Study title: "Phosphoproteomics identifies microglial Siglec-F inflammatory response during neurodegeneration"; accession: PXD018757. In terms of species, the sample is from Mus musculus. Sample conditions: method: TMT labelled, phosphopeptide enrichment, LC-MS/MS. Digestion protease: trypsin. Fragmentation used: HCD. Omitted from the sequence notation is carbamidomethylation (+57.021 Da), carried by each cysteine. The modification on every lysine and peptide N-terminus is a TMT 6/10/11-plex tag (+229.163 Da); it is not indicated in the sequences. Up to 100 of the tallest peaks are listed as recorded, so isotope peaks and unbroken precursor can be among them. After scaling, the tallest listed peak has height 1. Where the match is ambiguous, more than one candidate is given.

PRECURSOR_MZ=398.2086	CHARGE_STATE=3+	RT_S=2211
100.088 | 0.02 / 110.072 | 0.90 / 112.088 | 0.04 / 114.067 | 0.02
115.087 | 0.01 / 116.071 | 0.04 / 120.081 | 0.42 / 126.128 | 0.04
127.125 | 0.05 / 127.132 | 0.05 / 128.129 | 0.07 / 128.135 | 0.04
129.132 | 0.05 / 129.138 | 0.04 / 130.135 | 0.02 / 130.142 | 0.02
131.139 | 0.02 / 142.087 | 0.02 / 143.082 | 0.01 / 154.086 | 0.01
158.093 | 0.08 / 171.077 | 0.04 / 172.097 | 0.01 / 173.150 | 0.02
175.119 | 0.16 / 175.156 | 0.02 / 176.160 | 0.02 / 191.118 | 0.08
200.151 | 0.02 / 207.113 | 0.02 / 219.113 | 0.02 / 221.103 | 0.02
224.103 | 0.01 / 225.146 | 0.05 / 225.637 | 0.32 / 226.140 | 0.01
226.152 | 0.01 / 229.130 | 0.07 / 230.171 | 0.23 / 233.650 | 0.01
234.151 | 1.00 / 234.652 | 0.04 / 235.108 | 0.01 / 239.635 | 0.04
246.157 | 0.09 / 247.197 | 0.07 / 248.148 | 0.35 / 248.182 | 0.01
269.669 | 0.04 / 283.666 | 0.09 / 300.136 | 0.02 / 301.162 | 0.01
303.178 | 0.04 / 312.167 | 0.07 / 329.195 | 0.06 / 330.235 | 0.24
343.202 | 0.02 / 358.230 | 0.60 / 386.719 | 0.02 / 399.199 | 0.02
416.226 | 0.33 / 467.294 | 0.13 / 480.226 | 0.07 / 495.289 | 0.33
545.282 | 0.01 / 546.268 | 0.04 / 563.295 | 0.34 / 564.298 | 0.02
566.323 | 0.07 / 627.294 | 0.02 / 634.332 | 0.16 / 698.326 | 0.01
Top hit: QHAFSM[Oxidation]AR
Confidence: 99%
Modifications: oxidation on M6
Calculated monoisotopic mass: 1191.6022 Da
Explained intensity: 72%
Cleavages seen: 6 of 7
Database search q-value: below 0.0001
Source protein: Synapsin-1 (Syn1, O88935)
Protein positions: 187-194
Measured neutral mass: 1191.604 Da
Order not shown by the fragments: S5-M6
Assigned peaks: Imm-H = 110.072, Imm-R-NH3 = 112.088, Imm-F = 120.081, reporter = 126.128, reporter = 127.125, reporter = 127.132, reporter = 128.129, reporter = 128.135, reporter = 129.132, reporter = 129.138, reporter = 130.135, reporter = 130.142, reporter = 131.139, y(1)-NH3 = 158.093, y(1) = 175.119, internal AF-CO = 191.118, internal FS-CO = 207.113, internal AF = 219.113, y(2)-NH3 = 229.130, whole tag = 230.171, internal FS = 235.108, b(2)-NH3++ = 239.635, y(2) = 246.157, b(2)++ = 248.148, b(3)++ = 283.666, y(3)-CH4SO = 329.195, a(1) = 330.235, b(1) = 358.230, y(4)-CH4SO = 416.226, a(2) = 467.294, y(4) = 480.226, b(2) = 495.289, y(5)-CH4SO = 563.295, y(5)-CH4SO isotope = 564.298, b(3) = 566.323, y(5) = 627.294, y(6)-CH4SO = 634.332, y(6) = 698.326